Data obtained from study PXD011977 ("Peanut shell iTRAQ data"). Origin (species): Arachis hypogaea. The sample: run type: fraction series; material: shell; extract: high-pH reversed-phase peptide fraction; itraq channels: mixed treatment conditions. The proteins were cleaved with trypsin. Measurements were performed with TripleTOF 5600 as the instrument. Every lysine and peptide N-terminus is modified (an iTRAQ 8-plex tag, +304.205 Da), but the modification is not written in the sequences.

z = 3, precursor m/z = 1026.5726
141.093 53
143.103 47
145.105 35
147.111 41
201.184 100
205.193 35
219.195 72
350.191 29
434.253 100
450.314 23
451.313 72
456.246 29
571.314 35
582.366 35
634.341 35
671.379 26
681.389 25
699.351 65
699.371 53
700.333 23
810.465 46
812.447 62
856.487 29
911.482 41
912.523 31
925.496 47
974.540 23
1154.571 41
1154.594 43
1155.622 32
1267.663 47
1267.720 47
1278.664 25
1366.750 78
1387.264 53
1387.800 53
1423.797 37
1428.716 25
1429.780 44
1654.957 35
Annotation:
451.313  y1
582.366  y2
810.465  y4
925.496  y5
1654.957  y9
856.487  y10++
434.253  b1
571.314  b2
699.371  b3
350.191  b3++
812.447  b4
1154.594  b7
1267.663  b8
634.341  b8++
1366.750  b9
1423.797  b10
671.379  a3
456.246  internal-QIVD
974.540  internal-PSLKDE
Sequences that fit:
1) EHQIVDQLVGPSLKDEVMK [99%]
Modified residues: only the fixed ones
Molecular formula: C115[13C]21H229N34[15N]3O40S
Precursor neutral mass: 3076.696 Da
Order not fixed by the main ion series: V5-Q7, P11-K14, E16-V17